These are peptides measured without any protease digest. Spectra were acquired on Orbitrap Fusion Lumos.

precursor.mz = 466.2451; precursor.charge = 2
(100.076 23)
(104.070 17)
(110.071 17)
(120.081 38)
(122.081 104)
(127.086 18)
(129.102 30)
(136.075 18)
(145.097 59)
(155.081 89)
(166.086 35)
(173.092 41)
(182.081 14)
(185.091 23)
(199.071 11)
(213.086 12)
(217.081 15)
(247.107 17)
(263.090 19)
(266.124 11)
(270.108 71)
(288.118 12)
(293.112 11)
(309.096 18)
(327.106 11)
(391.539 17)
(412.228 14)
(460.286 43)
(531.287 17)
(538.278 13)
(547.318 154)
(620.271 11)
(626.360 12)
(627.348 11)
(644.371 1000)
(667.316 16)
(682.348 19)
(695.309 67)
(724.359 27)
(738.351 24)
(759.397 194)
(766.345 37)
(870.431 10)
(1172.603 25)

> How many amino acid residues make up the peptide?
A total of 9 residues.

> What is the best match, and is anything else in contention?
ATDPSARTL, 99%

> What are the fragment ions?
460.286: y(4) | 547.318: y(5) | 644.371: y(6) | 759.397: y(7) | 173.092: b(2) | 288.118: b(3) | 626.360: y(6)-H2O | 627.348: y(6)-NH3 | 155.081: b(2)-H2O | 270.108: b(3)-H2O | 145.097: a(2) | 185.091: internal-PS | 199.071: internal-TD-H2O | 213.086: internal-DP | 217.081: internal-TD | 412.228: internal-PSAR

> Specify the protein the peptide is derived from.
Asparagine synthetase [glutamine-hydrolyzing] (ASNS, P08243, Homo sapiens), residues 544 to 552.

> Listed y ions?
y4, y5, y6 and y7.

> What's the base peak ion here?
Identity of m/z 644.371: y(6) - the last 6 residues (PSARTL), charge 1+.

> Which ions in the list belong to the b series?
b2 and b3.